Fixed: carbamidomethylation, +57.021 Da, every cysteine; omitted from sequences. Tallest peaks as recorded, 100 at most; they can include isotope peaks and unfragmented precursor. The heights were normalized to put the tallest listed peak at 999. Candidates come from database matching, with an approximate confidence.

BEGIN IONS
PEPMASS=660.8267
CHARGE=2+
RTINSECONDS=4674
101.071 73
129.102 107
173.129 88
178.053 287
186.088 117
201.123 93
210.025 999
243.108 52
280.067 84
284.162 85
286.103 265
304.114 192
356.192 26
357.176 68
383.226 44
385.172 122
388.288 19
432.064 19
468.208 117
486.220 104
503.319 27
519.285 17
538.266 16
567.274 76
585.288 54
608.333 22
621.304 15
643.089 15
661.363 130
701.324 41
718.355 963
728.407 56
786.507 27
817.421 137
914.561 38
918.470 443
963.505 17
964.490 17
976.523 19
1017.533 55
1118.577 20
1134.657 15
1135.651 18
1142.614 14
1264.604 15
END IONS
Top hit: SDTVTVPSVEMR
Probability: 99%
Competing matches: none close
Modified residues: none
Monoisotopic mass: 1319.6391 Da
Mass error: -0.2 ppm
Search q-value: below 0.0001
Observed mass: 1319.639 Da
Peak assignments: 173.129 internal TV-CO, 201.123 internal TV, 284.162 internal VPS, 286.103 b3-H2O, 304.114 b3, 383.226 internal VPSV, 385.172 b4-H2O, 486.220 b5-H2O, 585.288 b6-H2O, 621.304 y5, 701.324 y6-NH3, 718.355 y6, 817.421 y7, 918.470 y8, 1017.533 y9, 1118.577 y10
Probable second peptide in the scan: NAGYQALVDKLK [z=2] - 186.088 b2, 243.108 b3, 388.288 y3, 503.319 y4, 786.507 y7, 914.561 y8, 1134.657 y10

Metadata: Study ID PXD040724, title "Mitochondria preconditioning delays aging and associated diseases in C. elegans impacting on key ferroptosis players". Sample organism: Caenorhabditis elegans. Experimental condition: material: whole worms; extract: tryptic digest of worm lysate. Proteolysis: trypsin. Analysis was carried out on Q Exactive.